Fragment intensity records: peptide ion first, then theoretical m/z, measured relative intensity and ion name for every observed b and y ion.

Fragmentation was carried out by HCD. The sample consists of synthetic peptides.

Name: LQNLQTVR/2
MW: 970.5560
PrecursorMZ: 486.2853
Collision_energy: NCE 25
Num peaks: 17
175.119 7 y1
242.150 57 b2
252.150 1 y4++
274.187 4 y2
308.692 1 y5++
356.193 14 b3
365.714 1 y6++
375.235 14 y3
429.743 15 y7++
469.277 8 b4
503.294 22 y4
597.336 1 b5
616.378 15 y5
698.383 1 b6
730.421 100 y6
797.452 1 b7
858.479 6 y7

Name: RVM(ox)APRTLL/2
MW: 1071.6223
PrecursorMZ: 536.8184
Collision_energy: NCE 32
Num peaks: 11
132.102 81 y1
245.186 60 y2
364.205 100 b6++
403.212 22 b3
414.729 52 b7++
471.271 71 b8++
474.249 30 b4
599.388 52 y5
670.425 56 y6
817.460 27 y7
916.528 34 y8

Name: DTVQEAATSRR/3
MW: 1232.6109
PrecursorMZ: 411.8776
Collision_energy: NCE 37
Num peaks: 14
175.119 59 y1
217.082 35 b2
260.154 3 y4++
295.672 11 y5++
331.191 58 y6++
395.712 52 y7++
418.252 5 y3
459.741 100 y8++
509.275 65 y9++
519.300 8 y4
559.799 4 y10++
590.337 12 y5
661.374 16 y6
790.417 10 y7

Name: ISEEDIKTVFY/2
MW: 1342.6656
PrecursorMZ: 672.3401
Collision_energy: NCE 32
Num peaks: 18
182.081 79 y1
201.123 53 b2
329.150 100 y2
428.218 2 y3
458.735 2 b8++
459.209 11 b4
574.235 44 b5
657.361 40 y5
687.320 10 b6
770.445 17 y6
815.415 18 b7
885.472 16 y7
916.462 17 b8
1014.514 13 y8
1015.531 20 b9
1143.557 10 y9
1162.599 4 b10
1230.589 22 y10

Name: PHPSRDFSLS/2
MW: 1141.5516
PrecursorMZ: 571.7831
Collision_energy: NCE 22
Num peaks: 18
106.050 1 y1
110.071 1 imm H
219.134 1 y2
235.119 69 b2
332.172 1 b3
419.204 1 b4
453.234 1 y4
454.727 1 y8++
462.720 2 b8++
519.262 13 b9++
523.257 13 y9++
690.332 1 b6
811.394 1 y7
837.400 1 b7
908.447 100 y8
924.432 1 b8
1037.516 1 b9
1045.506 1 y9

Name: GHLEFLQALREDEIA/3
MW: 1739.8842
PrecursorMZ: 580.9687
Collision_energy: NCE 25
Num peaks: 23
195.088 4 b2
203.139 4 y2
308.172 3 b3
349.187 2 b6++
413.216 3 b7++
437.214 2 b4
448.735 1 b8++
505.277 1 b9++
583.327 2 b10++
584.283 4 b5
647.849 1 b11++
697.367 5 b6
705.362 10 b12++
732.352 1 y6
769.884 100 b13++
825.425 2 b7
826.426 10 b14++
845.436 1 y7
896.462 1 b8
916.473 2 y8
1009.547 1 b9
1044.532 1 y9
1165.648 1 b10

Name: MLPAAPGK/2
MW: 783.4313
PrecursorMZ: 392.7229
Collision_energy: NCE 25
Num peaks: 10
147.113 1 y1
204.134 1 y2
245.132 17 b2
270.661 100 y6++
301.187 22 y3
327.203 2 y7++
372.224 7 y4
443.261 6 y5
540.314 72 y6
653.398 2 y7

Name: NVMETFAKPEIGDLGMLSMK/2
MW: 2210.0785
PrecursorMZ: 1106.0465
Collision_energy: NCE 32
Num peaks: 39
147.113 10 y1
214.119 34 b2
278.153 11 y2
345.159 19 b3
365.185 22 y3
474.202 17 b4
478.269 15 y4
575.249 15 b5
609.310 5 y5
645.825 2 y12++
666.331 16 y6
709.873 4 y13++
716.842 1 b13++
722.318 6 b6
779.415 26 y7
793.355 13 b7
801.895 4 b15++
818.925 2 y15++
869.449 5 y16++
894.442 5 y8
921.450 3 b8
933.971 2 y17++
951.464 18 y9
999.491 8 y18++
1018.503 2 b9
1049.025 2 y19++
1064.548 10 y10
1147.545 2 b10
1193.590 5 y11
1260.629 4 b11
1290.643 100 y12
1418.738 20 y13
1432.678 6 b13
1489.775 13 y14
1602.783 3 b15
1636.844 8 y15
1733.824 2 b16
1737.891 5 y16
1866.934 4 y17

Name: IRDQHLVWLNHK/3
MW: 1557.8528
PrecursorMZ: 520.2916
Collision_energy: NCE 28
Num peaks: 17
147.113 18 y1
284.172 6 y2
325.672 69 b5++
349.193 4 y5++
382.214 100 b6++
385.219 23 b3
431.748 40 b7++
524.788 5 b8++
581.330 7 b9++
587.828 8 y9++
638.352 7 b10++
650.337 67 b5
697.378 49 y5
706.881 7 b11++
763.421 8 b6
796.446 51 y6
909.531 7 y7

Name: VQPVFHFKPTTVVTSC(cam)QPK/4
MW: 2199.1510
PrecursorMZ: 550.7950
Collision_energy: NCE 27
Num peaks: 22
147.113 8 y1
228.134 73 b2
244.166 16 y2
360.671 10 y6++
372.224 3 y3
410.205 6 y7++
461.259 6 b12+++
494.282 5 b13+++
532.255 19 y4
591.327 5 b10++
592.975 4 y15+++
619.287 38 y5
625.998 7 y16+++
653.005 12 b17+++
658.349 54 y17+++
685.356 5 b18+++
691.385 8 b12++
720.334 100 y6
746.895 4 y13++
819.403 38 y7
888.959 5 y15++
918.471 4 y8

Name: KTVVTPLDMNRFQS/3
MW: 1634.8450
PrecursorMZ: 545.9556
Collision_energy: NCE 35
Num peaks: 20
106.050 21 y1
230.150 6 b2
234.108 4 y2
326.164 33 y5++
329.218 9 b3
381.177 3 y3
428.287 24 b4
529.334 100 b5
537.278 9 y4
554.266 4 y9++
626.387 12 b6
628.345 6 b11++
651.321 46 y5
701.879 4 b12++
739.471 7 b7
782.361 38 y6
854.498 22 b8
897.388 73 y7
1010.472 13 y8
1107.525 4 y9

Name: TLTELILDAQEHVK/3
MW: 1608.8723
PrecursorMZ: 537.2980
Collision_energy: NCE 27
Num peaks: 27
147.113 6 y1
215.139 43 b2
246.181 4 y2
316.187 5 b3
320.674 1 y5++
356.193 6 y6++
383.240 5 y3
413.706 5 y7++
445.229 2 b4
470.248 11 y8++
512.283 7 y4
526.790 13 y9++
558.313 5 b5
583.332 24 y10++
640.341 9 y5
647.854 13 y11++
671.397 3 b6
698.378 100 y12++
711.378 15 y6
732.391 1 b13++
754.920 5 y13++
826.405 35 y7
899.508 1 b8
939.489 36 y8
1052.573 11 y9
1165.658 5 y10
1294.700 1 y11

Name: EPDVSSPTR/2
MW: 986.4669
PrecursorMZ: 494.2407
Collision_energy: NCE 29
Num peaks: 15
175.119 3 y1
227.103 1 b2
274.145 1 y5++
276.167 1 y2
323.680 1 y6++
342.130 1 b3
373.219 21 y3
381.193 1 y7++
429.719 6 y8++
441.198 1 b4
460.251 29 y4
547.283 100 y5
646.352 9 y6
761.379 17 y7
858.432 1 y8

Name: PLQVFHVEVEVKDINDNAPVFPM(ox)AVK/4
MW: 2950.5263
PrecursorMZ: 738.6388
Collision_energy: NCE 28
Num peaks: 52
147.113 7 y1
211.144 20 b2
246.181 3 y2
281.157 2 y5++
317.218 2 y3
339.203 16 b3
354.691 3 y6++
361.703 14 b6++
411.237 7 b7++
438.271 7 b4
452.752 67 y8++
464.254 2 y4
475.758 15 b8++
488.270 4 y9++
507.608 2 b13+++
525.293 5 b9++
545.303 1 b14+++
561.307 45 y5
583.317 4 b15+++
585.340 7 b5
589.814 12 b10++
621.660 12 b16+++
639.348 9 b11++
659.674 11 b17+++
683.353 11 b18+++
708.375 50 y6
716.369 2 y13++
722.398 16 b6
760.909 9 b13++
807.443 21 y7
817.451 6 b14++
821.467 9 b7
837.930 2 y15++
874.473 6 b15++
887.464 4 y16++
904.496 100 y8
914.470 4 y24+++
931.986 13 b16++
950.509 8 b8
951.985 2 y17++
975.533 7 y9
989.007 10 b17++
1001.519 4 y18++
1024.526 17 b18++
1049.578 8 b9
1089.576 4 y10
1115.575 2 y20++
1122.587 3 b20++
1178.620 10 b10
1204.603 2 y11
1277.689 12 b11
1520.811 2 b13